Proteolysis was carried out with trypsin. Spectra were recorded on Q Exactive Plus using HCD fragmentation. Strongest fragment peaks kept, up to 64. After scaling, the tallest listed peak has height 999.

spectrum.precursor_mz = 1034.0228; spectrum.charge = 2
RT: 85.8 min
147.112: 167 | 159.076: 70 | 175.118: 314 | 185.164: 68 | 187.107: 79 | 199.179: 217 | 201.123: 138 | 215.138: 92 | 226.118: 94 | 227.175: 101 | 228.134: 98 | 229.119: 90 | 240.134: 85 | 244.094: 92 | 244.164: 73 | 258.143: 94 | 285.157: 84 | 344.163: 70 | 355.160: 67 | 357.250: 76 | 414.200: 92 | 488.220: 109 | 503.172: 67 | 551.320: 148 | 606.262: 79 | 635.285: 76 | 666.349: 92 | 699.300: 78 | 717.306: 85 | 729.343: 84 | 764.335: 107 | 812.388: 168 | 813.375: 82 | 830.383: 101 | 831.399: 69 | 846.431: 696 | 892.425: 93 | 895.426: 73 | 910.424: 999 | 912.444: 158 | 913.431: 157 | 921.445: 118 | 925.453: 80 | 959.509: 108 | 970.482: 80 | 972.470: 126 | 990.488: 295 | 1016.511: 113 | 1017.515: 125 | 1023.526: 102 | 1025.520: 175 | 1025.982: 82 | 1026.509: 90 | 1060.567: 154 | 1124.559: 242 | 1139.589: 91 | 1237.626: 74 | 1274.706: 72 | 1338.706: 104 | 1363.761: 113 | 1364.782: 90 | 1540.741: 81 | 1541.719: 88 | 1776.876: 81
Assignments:
y(7)	910.424
y(7)-CH4SO	846.431
y(9)	1124.559
a(2)	199.179
precursor-NH3++	1025.520
b(9)-H2O	812.388
y(1)	147.112
y(9)-CH4SO	1060.567
y(4)	551.320
y(8)-CH4SO	959.509
y(11)	1338.706
y(8)	1023.526
b(2)	227.175
b(9)	830.383
internal-IGG	228.134
y(2)-H2O	258.143
y(16)++	892.425
internal-GGE	244.094
y(5)	666.349
b(12)-H2O	1139.589
b(11)-H2O	1026.509
internal-IGGG	285.157
b(8)	729.343
y(6)	813.375
y(13)	1540.741
b(10)-H2O	925.453
internal-PM(ox)DKF	635.285
y(10)	1237.626
Ranked matches:
#1 LIGGGESDTITIPM(ox)DKFEK (99%)
Modifications: oxidation on M14
Calculated monoisotopic mass: 2066.0242 Da
Error: +3.3 ppm
Bonds covered: 12 of 18
Residues whose order the peaks leave open: G4-E6, S7-D8, K16-E18